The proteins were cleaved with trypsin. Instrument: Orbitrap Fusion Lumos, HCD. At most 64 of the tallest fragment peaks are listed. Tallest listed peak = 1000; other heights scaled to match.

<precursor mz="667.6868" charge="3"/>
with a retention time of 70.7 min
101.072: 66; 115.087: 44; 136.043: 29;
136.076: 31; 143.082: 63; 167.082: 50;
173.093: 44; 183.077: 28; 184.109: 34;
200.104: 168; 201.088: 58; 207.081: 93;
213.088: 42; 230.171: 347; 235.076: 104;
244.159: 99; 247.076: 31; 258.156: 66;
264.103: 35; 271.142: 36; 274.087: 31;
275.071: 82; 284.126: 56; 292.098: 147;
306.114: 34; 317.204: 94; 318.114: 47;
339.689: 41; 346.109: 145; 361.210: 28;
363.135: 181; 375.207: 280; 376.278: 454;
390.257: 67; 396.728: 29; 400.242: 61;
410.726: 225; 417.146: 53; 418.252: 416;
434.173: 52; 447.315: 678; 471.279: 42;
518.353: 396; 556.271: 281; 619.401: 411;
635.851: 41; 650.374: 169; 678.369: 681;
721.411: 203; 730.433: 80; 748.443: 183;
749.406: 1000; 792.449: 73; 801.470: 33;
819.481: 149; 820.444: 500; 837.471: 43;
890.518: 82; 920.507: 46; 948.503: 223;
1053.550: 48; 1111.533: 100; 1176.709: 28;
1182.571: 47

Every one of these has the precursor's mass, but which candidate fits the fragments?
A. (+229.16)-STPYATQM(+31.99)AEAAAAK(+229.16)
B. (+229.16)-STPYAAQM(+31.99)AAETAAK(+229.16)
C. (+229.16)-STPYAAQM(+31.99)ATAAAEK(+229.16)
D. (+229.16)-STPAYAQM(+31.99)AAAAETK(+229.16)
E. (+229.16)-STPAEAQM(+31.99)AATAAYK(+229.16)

Option B, (+229.16)-STPYAAQM(+31.99)AAETAAK(+229.16). In terms of matched b and y ions, the counts are 7 for A, 16 for B, 12 for C, 12 for D and 3 for E.

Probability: 90%
Peak labels:
imm. Q: 101.072
internal AA-CO: 115.087
imm. Y: 136.076
internal AA: 143.082
internal TA: 173.093
internal AE-H2O: 183.077
internal AQ: 200.104
internal AE: 201.088
internal M(+31.99)A-CO: 207.081
intact tag: 230.171
internal M(+31.99)A: 235.076
internal QM(+31.99)-CO: 264.103
internal AAQ: 271.142
internal QM(+31.99): 292.098
internal M(+31.99)AA: 306.114
b1+: 317.204
internal AQM(+31.99): 363.135
y1+: 376.278
a2+: 390.257
b2-H2O+: 400.242
b2+: 418.252
internal AAQM(+31.99): 434.173
y2+: 447.315
y3+: 518.353
y4+: 619.401
a4+: 650.374
b4+: 678.369
a5+: 721.411
y5-H2O+: 730.433
y5+: 748.443
b5+: 749.406
a6+: 792.449
y6-H2O+: 801.470
y6+: 819.481
b6+: 820.444
y7+: 890.518
a7+: 920.507
b7+: 948.503
y8+: 1053.550
b8+: 1111.533
b9+: 1182.571